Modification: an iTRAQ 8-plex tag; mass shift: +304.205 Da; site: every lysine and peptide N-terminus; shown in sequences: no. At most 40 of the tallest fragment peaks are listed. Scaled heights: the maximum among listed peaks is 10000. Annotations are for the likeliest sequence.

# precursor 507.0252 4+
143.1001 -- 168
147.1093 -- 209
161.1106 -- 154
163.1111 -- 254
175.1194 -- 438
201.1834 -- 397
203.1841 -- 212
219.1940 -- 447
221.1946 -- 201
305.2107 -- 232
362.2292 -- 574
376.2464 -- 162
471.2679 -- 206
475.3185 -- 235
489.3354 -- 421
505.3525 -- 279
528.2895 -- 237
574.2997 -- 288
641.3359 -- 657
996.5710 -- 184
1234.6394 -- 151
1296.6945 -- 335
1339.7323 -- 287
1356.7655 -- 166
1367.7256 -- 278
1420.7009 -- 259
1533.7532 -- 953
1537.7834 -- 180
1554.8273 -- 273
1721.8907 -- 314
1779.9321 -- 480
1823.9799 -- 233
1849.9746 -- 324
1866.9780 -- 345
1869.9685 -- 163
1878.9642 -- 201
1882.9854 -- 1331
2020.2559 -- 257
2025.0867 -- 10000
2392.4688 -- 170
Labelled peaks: y1 at 175.1194 | y5 at 471.2679 | y6 at 528.2895 | y7 at 641.3359 | b2 at 475.3185 | b13 at 1554.8273 | b16 at 1779.9321 | y13-NH3 at 1234.6394 | y15-NH3 at 1420.7009 | y16-NH3 at 1533.7532 | b10-NH3 at 1296.6945 | b11-NH3 at 1367.7256 | precursor at 2025.0867 | intact tag at 305.2107
Interpretation: GLP(+15.99)GERGRP(+15.99)GAP(+15.99)GPAGAR 40%
Precursor neutral mass: 2024.072 Da

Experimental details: The biological source of the sample is Homo sapiens. Wound scrapings lysed, sonicated, methanol/chloroform precipitated, LysC/trypsin digested, iTRAQ 8-plex labelled in three sets, high-pH prefractionated, nanoUPLC reversed-phase LC-MS/MS on Q Exactive Orbitrap (HCD); MaxQuant search. Digest: trypsin. Note that the instrument was Q Exactive. Fragment m/z values are singly charged equivalents where a charge could be assigned, and as recorded otherwise.